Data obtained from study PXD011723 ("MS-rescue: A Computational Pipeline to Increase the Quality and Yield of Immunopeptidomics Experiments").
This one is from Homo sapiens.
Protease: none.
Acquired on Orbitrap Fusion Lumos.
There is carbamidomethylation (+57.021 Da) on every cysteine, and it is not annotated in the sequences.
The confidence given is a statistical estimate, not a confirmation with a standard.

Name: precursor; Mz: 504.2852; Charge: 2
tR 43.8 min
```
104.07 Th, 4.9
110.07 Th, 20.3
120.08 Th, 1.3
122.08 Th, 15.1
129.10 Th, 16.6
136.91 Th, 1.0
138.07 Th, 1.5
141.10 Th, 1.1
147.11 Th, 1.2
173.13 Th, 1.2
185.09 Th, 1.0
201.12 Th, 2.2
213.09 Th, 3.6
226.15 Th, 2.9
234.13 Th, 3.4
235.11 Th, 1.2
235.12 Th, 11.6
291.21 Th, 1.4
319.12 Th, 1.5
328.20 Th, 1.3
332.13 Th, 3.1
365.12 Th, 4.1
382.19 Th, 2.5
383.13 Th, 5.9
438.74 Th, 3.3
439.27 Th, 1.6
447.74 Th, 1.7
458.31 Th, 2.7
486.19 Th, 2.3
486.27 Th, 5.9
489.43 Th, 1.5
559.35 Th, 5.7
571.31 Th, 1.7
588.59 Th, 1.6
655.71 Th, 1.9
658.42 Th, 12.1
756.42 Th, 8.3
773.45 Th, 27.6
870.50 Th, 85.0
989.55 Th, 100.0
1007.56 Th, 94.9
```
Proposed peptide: HPDVTGRLL (very high)
PTMs: none
Molecular formula: C44H74N14O13
Theoretical neutral mass: 1006.5560 Da
Precursor error: -0.1 ppm
Intensity explained: 59%
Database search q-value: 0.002
Species: Homo sapiens
Measured neutral mass: 1006.556 Da
Assignments:
* 1007.56 = precursor
* 870.50 = y8
* 773.45 = y7
* 110.07 = imm(H)
* 658.42 = y6
* 235.12 = b2
* 756.42 = y7-NH3
* 559.35 = y5
* 438.74 = b8(2+)
* 332.13 = b3-H2O
* 458.31 = y4
* 382.19 = b7(2+)